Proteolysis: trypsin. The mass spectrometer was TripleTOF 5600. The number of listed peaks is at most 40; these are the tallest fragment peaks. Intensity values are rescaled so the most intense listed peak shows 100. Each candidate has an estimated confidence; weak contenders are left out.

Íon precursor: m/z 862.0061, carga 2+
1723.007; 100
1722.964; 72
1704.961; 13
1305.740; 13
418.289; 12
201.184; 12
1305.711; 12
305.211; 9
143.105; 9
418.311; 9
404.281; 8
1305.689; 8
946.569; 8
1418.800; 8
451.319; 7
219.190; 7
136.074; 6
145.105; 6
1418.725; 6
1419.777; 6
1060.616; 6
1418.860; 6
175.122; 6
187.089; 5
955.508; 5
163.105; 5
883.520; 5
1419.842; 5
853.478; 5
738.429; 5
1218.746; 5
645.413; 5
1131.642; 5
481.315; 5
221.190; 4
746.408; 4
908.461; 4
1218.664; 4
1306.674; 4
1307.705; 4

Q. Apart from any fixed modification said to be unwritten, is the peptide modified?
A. Yes. The peptide carries the following: an iTRAQ 8-plex tag on the N-terminus.

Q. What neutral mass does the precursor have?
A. By the relation M = (m/z − 1.00728) × 2, M is 1721.998 Da.

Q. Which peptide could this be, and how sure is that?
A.
- [iTRAQ8plex]-ISSANSLTFPILR (firm)

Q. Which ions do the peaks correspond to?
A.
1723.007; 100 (parent)
1722.964; 72 (?)
1704.961; 13 (?)
1305.740; 13 (?)
418.289; 12 (b1)
201.184; 12 (?)
1305.711; 12 (y12)
305.211; 9 (intact tag)
143.105; 9 (?)
418.311; 9 (?)
404.281; 8 (?)
1305.689; 8 (b10-NH3)
946.569; 8 (y8)
1418.800; 8 (b11-NH3)
451.319; 7 (?)
219.190; 7 (?)
136.074; 6 (?)
145.105; 6 (?)
1418.725; 6 (?)
1419.777; 6 (?)
1060.616; 6 (y9)
1418.860; 6 (?)
175.122; 6 (y1)
187.089; 5 (?)
955.508; 5 (?)
163.105; 5 (?)
883.520; 5 (?)
1419.842; 5 (?)
853.478; 5 (parent-NH3++)
738.429; 5 (?)
1218.746; 5 (?)
645.413; 5 (y5)
1131.642; 5 (y10)
481.315; 5 (y4-NH3)
221.190; 4 (?)
746.408; 4 (?)
908.461; 4 (?)
1218.664; 4 (y11)
1306.674; 4 (?)
1307.705; 4 (?)

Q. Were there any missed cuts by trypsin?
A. It has none.

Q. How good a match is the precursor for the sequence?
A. The theoretical m/z is 862.0064, which gives an error of -0.4 ppm.

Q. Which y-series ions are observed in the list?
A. y1, y5, y8, y9, y10, y11 and y12.

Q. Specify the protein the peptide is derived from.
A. Conarachin (Q647H1), residues 480 to 492.